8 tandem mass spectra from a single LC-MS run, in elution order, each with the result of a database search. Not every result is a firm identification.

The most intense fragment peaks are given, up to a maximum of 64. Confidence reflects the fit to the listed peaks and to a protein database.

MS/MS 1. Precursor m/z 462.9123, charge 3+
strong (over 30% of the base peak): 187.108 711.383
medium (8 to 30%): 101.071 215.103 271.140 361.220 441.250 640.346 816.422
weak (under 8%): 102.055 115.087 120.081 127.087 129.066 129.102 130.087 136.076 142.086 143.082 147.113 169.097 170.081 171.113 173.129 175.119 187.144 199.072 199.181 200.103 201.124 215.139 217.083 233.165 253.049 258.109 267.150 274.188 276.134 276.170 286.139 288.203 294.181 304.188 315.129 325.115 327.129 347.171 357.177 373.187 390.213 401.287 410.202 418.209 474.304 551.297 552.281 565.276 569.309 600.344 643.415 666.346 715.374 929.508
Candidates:
1. GAESLLTN[Ammonia-loss]GSISVR | fair, 75%
Identified fragments:
  101.071 a2
  102.055 immonium E
  129.066 b2
  175.119 y1
  258.109 b3
  274.188 y2
  327.129 b4-H2O
  361.220 y3
  474.304 y4
  600.344 y6-H2O
  715.374 y7
  816.422 y8
  929.508 y9

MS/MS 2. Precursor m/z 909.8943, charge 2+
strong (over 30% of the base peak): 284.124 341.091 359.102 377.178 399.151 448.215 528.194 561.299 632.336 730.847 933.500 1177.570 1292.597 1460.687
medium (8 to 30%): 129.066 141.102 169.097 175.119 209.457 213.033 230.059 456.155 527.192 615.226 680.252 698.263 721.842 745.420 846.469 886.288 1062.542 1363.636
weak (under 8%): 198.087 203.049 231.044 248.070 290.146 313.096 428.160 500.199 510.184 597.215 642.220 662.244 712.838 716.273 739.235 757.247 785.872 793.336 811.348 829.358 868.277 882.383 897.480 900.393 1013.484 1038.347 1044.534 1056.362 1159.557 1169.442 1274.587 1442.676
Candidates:
1. C[Pyro-carbamidomethyl]SQPADDESTIALASDR | fair, 75%
Identified fragments:
  141.102 PA-CO internal
  169.097 PA internal
  175.119 y1
  203.049 a2
  213.033 b2-H2O
  231.044 b2
  284.124 PAD internal
  290.146 y2
  341.091 b3-H2O
  359.102 b3
  377.178 y3
  399.151 PADD internal
  428.160 a4
  448.215 y4
  456.155 b4
  527.192 b5
  528.194 PADDE internal
  561.299 y5
  615.226 PADDES internal
  632.336 y6
  642.220 b6
  721.842 y14-H2O²⁺
  730.847 y14²⁺
  739.235 b7-H2O
  745.420 y7
  757.247 b7
  785.872 y15-H2O²⁺
  846.469 y8
  868.277 b8-H2O
  886.288 b8
  933.500 y9
  1044.534 y10-H2O
  1056.362 b10-H2O
  1062.542 y10
  1159.557 y11-H2O
  1169.442 b11-H2O
  1177.570 y11
  1274.587 y12-H2O
  1292.597 y12
  1363.636 y13
  1442.676 y14-H2O
  1460.687 y14

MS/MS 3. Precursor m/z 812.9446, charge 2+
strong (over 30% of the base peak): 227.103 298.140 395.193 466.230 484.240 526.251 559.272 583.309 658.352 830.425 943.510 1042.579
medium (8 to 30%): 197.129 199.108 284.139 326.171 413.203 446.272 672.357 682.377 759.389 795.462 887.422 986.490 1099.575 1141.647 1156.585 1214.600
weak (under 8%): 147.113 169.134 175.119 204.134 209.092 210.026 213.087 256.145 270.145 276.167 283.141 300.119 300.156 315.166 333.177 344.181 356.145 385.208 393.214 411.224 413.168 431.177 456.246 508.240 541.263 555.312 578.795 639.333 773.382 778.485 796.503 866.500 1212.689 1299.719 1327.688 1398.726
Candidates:
1. [Delta:H(2)C(2)]-LGESAVVLASIPEEGK | good, 90%
Bonds covered: 13 of 15; Stretches of unproven order: L1-G2, P12-E13
Identified fragments:
  147.113 y1
  169.134 a2
  197.129 b2
  199.108 PE-CO internal
  204.134 y2
  209.092 PE-H2O internal
  227.103 PE internal
  315.166 y3-H2O
  326.171 b3
  333.177 y3
  356.145 PEE internal
  385.208 a4
  395.193 b4-H2O
  413.168 PEEG internal
  413.203 b4
  456.246 a5
  466.230 b5-H2O
  484.240 b5
  541.263 y5-H2O
  555.312 a6
  559.272 y5
  583.309 b6
  672.357 y6
  682.377 b7
  759.389 y7
  795.462 b8
  830.425 y8
  866.500 b9
  943.510 y9
  1042.579 y10
  1141.647 y11
  1212.689 y12
  1299.719 y13

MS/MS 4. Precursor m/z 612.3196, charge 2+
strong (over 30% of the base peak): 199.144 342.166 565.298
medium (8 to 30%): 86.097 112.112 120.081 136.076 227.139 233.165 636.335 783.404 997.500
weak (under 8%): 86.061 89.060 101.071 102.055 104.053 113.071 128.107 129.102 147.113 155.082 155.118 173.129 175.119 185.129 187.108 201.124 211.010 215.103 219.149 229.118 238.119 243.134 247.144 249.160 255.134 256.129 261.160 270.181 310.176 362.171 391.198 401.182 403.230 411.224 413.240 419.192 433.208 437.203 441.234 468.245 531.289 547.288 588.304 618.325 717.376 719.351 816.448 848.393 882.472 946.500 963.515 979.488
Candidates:
1. [Delta:H(2)C(2)]-SLDVFAPGTYK | good, 85%
Bonds covered: 9 of 10; Stretches of unproven order: S1-L2
Identified fragments:
  86.061 a1
  86.097 immonium L/I
  120.081 immonium F
  129.102 y1-H2O
  136.076 immonium Y
  147.113 y1
  155.082 PG internal
  187.108 DV-CO internal
  199.144 a2
  201.124 LD-CO internal
  215.103 DV internal
  219.149 VF-CO internal
  227.139 b2
  229.118 LD internal
  238.119 PGT-H2O internal
  247.144 VF internal
  256.129 PGT internal
  310.176 y2
  342.166 b3
  362.171 DVF internal
  411.224 y3
  413.240 a4
  419.192 PGTY internal
  433.208 DVFA internal
  441.234 b4
  468.245 y4
  547.288 y5-H2O
  565.298 y5
  588.304 b5
  618.325 y6-H2O
  636.335 y6
  783.404 y7
  882.472 y8
  979.488 y9-H2O
  997.500 y9

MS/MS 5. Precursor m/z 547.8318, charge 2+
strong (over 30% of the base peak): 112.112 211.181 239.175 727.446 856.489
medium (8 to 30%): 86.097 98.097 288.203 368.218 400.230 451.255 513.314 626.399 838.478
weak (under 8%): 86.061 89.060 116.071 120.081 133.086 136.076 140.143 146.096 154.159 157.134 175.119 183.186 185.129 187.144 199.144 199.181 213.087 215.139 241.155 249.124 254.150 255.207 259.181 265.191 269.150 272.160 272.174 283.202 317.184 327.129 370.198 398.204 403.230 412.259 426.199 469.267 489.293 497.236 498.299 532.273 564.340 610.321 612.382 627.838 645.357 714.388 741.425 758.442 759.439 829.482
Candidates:
1. [Delta:H(2)C(2)]-VLETIIQRP | fair, 75%
Identified fragments:
  86.097 immonium L/I
  98.097 a1
  116.071 y1
  187.144 TI-CO internal
  211.181 a2
  215.139 TI internal
  239.175 b2
  272.174 y2
  368.218 b3
  400.230 y3
  451.255 b4-H2O
  469.267 b4
  513.314 y4
  564.340 b5-H2O
  626.399 y5
  727.446 y6
  838.478 y7-H2O
  856.489 y7

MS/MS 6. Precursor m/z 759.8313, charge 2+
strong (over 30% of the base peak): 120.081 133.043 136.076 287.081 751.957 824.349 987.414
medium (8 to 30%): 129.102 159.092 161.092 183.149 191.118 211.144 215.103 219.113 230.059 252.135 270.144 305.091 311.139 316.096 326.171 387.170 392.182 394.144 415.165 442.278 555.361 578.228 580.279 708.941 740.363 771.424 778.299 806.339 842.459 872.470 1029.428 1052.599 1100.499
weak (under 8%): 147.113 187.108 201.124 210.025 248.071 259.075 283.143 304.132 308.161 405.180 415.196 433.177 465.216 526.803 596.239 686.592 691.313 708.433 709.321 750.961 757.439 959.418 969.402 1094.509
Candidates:
1. WC[Carbamidomethyl]NSVMPATYFAA selected as M+1 | speculative, 30%
Identified fragments:
  120.081 immonium F
  133.043 immonium C(cam)
  136.076 immonium Y
  159.092 immonium W
  161.092 y2
  252.135 PAT-H2O internal
  270.144 PAT internal
  308.161 y3
  580.279 PATYF internal
  740.363 y7
  778.299 b6
  1029.428 b9-H2O

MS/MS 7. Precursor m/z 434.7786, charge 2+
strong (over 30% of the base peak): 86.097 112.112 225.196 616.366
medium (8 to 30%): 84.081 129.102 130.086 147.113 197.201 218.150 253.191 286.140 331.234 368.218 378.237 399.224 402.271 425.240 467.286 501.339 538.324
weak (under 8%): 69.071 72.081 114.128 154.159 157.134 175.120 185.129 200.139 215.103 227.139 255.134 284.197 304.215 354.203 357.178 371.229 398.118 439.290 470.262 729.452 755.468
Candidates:
1. [Delta:H(2)C(2)]-ILDVALAK | good, 90%
Bonds covered: 7 of 7; Stretches of unproven order: none
Identified fragments:
  72.081 immonium V
  84.081 immonium K-NH3
  86.097 immonium L/I
  112.112 a1
  129.102 y1-H2O
  130.086 y1-NH3
  147.113 y1
  157.134 AL-CO internal
  185.129 AL internal
  200.139 y2-H2O
  215.103 DV internal
  218.150 y2
  225.196 a2
  253.191 b2
  284.197 VAL internal
  286.140 DVA internal
  331.234 y3
  368.218 b3
  399.224 LDVA internal
  402.271 y4
  439.290 a4
  467.286 b4
  501.339 y5
  538.324 b5
  616.366 y6
  729.452 y7

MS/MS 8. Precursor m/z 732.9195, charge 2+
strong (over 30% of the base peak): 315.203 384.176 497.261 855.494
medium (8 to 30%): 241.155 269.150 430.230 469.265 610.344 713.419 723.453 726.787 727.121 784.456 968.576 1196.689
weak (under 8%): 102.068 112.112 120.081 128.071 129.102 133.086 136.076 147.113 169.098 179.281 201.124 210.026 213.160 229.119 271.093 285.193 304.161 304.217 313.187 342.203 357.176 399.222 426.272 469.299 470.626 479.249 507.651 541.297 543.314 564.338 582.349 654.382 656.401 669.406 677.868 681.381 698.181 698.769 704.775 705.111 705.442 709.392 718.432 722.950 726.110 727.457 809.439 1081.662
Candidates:
1. [Delta:H(2)C(2)]-IEDLIAAGIIDPAK | good, 90%
Bonds covered: 11 of 13; Stretches of unproven order: I1-E2, P12-A13
Identified fragments:
  112.112 a1
  129.102 y1-H2O
  147.113 y1
  169.098 PA internal
  201.124 y2-NH3
  229.119 DL internal
  241.155 a2
  269.150 b2
  313.187 IAAG internal
  315.203 y3
  342.203 DLI internal
  384.176 b3
  399.222 GIID internal
  430.230 y4
  469.265 a4
  479.249 b4-H2O
  497.261 b4
  543.314 y5
  582.349 a5
  610.344 b5
  656.401 y6
  681.381 b6
  713.419 y7
  784.456 y8
  809.439 b8
  855.494 y9
  968.576 y10
  1081.662 y11
  1196.689 y12

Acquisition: Derived from Synechocystis sp. PCC 6803 substr. GT-I. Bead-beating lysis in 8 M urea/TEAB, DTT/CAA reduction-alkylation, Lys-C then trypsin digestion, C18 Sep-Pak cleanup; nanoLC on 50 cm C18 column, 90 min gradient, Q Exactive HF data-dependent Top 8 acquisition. Digestion enzyme: trypsin. Instrument used: Q Exactive HF. Fragmentation used: HCD.